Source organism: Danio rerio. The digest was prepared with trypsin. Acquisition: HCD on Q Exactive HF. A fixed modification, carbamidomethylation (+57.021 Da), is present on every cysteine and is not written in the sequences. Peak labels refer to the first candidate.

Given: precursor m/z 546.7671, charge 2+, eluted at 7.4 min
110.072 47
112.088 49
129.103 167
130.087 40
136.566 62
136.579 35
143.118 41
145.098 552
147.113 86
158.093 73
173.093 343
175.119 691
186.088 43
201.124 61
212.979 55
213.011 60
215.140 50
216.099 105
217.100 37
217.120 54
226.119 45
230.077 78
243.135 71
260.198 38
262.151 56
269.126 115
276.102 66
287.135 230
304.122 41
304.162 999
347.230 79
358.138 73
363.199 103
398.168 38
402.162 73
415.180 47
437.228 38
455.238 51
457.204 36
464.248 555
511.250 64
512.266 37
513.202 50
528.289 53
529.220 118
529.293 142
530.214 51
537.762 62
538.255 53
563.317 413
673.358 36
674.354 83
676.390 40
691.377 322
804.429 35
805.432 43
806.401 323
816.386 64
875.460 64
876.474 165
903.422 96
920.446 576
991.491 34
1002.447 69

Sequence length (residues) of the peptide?
Residues: 10.

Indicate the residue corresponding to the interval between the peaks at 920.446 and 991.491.
The difference is 71.045, which corresponds to alanine (A), residue mass 71.037.

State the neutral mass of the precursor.
The neutral mass is 1091.520 Da, from (m/z − 1.00728) × 2.

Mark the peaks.
y1 +R	175.12
y2 +S	262.15
y3 +T	363.20
y4 +T	464.25
y5 +V	563.32
y6 +Q	691.38
y7 +D	806.40
y8 +N	920.45
y9 +A	991.49
b2 +TA	173.09
b3 +N	287.14
b4 +D	402.16
y1-NH3	158.09
y6-H2O	673.36
y6-NH3	674.35
y8-NH3	903.42
b3-H2O	269.13
a2	145.10
prec-H2O++	537.76
prec-NH3++	538.26
int(AN)	186.09
int(VT)	201.12
int(ND)	230.08
int(NDQ)	358.14
int(NDQV)	457.20
immonium R-NH3	112.09

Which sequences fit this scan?
TANDQVTTSR [99%]

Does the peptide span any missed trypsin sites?
Zero.

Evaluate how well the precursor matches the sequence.
The mass error is -1.0 ppm, as the calculated m/z is 546.7676.

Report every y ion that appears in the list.
y1, y2, y3, y4, y5, y6, y7, y8 and y9.